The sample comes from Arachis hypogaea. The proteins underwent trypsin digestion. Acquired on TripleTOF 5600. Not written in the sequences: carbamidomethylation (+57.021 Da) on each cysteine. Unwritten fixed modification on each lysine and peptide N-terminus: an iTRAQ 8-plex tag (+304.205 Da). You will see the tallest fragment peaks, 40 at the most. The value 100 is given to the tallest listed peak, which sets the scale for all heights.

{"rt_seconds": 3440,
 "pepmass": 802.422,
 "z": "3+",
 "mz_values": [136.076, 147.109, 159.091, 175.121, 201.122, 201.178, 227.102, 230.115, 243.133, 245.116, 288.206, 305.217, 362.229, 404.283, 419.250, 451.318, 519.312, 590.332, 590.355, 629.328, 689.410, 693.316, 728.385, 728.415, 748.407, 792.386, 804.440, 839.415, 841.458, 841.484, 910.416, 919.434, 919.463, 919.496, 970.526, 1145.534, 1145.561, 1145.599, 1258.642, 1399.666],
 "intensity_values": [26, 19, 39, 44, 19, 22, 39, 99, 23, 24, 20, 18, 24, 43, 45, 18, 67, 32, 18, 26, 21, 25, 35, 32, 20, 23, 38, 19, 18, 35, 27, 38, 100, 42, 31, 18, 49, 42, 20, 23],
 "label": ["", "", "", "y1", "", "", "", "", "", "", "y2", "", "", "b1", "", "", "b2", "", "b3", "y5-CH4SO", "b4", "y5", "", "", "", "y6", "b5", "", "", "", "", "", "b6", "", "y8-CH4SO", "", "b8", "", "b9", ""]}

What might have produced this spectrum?
VDAVDDPELLELVEM[+15.9949]ELR (0.99)